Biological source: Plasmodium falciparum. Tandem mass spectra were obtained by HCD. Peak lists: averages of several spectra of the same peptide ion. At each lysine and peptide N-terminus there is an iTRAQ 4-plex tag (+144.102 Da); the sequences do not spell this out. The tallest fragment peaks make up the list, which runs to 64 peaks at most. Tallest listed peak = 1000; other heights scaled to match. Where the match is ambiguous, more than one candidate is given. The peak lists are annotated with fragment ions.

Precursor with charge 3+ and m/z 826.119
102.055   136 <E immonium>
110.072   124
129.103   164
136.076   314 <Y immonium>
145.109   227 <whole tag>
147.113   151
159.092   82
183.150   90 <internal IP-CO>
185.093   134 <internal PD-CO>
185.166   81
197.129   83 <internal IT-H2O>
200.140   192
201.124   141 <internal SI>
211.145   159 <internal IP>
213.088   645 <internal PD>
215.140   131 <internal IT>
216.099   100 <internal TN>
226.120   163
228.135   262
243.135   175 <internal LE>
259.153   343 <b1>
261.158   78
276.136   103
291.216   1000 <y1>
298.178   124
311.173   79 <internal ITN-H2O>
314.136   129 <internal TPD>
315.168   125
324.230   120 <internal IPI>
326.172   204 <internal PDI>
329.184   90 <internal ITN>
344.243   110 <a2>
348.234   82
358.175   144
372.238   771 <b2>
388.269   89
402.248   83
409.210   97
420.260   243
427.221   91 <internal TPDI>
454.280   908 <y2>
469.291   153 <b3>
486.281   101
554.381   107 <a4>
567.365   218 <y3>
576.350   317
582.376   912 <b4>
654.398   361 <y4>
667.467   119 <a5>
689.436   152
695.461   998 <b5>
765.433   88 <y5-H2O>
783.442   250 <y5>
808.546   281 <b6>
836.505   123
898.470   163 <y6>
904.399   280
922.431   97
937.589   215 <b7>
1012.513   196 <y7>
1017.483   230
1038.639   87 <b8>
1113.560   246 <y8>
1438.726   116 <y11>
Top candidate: NIPIILETPDITNDESIYK 99%
Mods: only the fixed ones | Calculated mass: 2475.3352 Da | Intensity explained: 74% | Bonds covered: 16 of 18 | Source protein: Apurinic-apyrimidinic endonuclease 1 (APN1, Q8IE02) | Organism: Plasmodium falciparum | Order not fixed by the main ion series: P9-I11